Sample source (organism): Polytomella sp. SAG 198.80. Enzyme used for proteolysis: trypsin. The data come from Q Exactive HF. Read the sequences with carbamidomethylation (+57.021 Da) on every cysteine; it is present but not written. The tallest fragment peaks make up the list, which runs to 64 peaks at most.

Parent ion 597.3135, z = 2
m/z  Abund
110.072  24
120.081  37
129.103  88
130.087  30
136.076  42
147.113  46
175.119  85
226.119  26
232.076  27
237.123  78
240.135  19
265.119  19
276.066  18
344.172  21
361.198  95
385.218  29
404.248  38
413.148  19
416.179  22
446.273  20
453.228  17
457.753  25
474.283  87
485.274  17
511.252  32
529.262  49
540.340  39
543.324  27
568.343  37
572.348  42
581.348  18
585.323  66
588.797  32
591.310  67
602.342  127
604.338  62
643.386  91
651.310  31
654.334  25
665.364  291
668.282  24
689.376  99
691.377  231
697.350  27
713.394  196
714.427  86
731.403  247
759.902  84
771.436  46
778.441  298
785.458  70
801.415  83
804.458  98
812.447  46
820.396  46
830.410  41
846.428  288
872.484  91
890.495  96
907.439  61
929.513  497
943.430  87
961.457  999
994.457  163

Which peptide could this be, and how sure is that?
TYGSAAAAAAAIR
Estimated confidence: firm
Next best: none in contention

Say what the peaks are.
136.076 (imm Y); 175.119 (y1); 237.123 (a2); 265.119 (b2); 572.348 (y6); 588.797 (precursor-NH3++); 643.386 (y7); 714.427 (y8); 785.458 (y9); 872.484 (y10); 929.513 (y11)

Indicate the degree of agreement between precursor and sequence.
Theoretical m/z 597.3173; mass error -6.4 ppm.

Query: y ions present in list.
y1, y6, y7, y8, y9, y10 and y11.

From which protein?
Uncharacterized protein (PPAR00522_LOCUS22681, A0A7S0YUN7, Polytomella parva), residues 2 to 14.

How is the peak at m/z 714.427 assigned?
m/z 714.427 is due to y8, that is, the last 8 residues (AAAAAAIR), charge 1+.